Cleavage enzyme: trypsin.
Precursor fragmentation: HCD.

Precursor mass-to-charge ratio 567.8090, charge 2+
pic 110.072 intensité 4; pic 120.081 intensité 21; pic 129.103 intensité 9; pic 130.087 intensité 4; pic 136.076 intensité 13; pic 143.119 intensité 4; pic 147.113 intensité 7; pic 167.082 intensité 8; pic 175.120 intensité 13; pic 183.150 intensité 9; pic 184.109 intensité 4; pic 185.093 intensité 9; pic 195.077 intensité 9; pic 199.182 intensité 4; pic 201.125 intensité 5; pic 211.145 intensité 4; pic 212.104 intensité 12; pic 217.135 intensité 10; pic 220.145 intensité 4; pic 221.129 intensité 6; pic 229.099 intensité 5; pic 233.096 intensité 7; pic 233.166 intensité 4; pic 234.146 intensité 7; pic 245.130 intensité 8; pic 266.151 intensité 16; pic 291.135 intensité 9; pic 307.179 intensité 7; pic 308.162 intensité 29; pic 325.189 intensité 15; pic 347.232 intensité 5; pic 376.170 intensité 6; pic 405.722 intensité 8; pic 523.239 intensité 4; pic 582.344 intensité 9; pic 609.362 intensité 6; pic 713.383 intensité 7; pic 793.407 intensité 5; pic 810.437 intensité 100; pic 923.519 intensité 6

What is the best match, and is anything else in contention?
NPLPMFFLR (99%)

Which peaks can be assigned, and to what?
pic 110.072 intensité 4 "?"; pic 120.081 intensité 21 "F immonium"; pic 129.103 intensité 9 "?"; pic 130.087 intensité 4 "?"; pic 136.076 intensité 13 "?"; pic 143.119 intensité 4 "?"; pic 147.113 intensité 7 "?"; pic 167.082 intensité 8 "?"; pic 175.120 intensité 13 "y1"; pic 183.150 intensité 9 "int. PL-CO"; pic 184.109 intensité 4 "a2"; pic 185.093 intensité 9 "?"; pic 195.077 intensité 9 "b2-NH3"; pic 199.182 intensité 4 "?"; pic 201.125 intensité 5 "?"; pic 211.145 intensité 4 "int. PL"; pic 212.104 intensité 12 "b2"; pic 217.135 intensité 10 "?"; pic 220.145 intensité 4 "?"; pic 221.129 intensité 6 "?"; pic 229.099 intensité 5 "int. PM"; pic 233.096 intensité 7 "?"; pic 233.166 intensité 4 "?"; pic 234.146 intensité 7 "?"; pic 245.130 intensité 8 "?"; pic 266.151 intensité 16 "?"; pic 291.135 intensité 9 "?"; pic 307.179 intensité 7 "b3-H2O"; pic 308.162 intensité 29 "b3-NH3"; pic 325.189 intensité 15 "b3"; pic 347.232 intensité 5 "?"; pic 376.170 intensité 6 "int. PMF"; pic 405.722 intensité 8 "y6++"; pic 523.239 intensité 4 "int. PMFF"; pic 582.344 intensité 9 "y4"; pic 609.362 intensité 6 "?"; pic 713.383 intensité 7 "y5"; pic 793.407 intensité 5 "y6-NH3"; pic 810.437 intensité 100 "y6"; pic 923.519 intensité 6 "y7"

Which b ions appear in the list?
b2 and b3.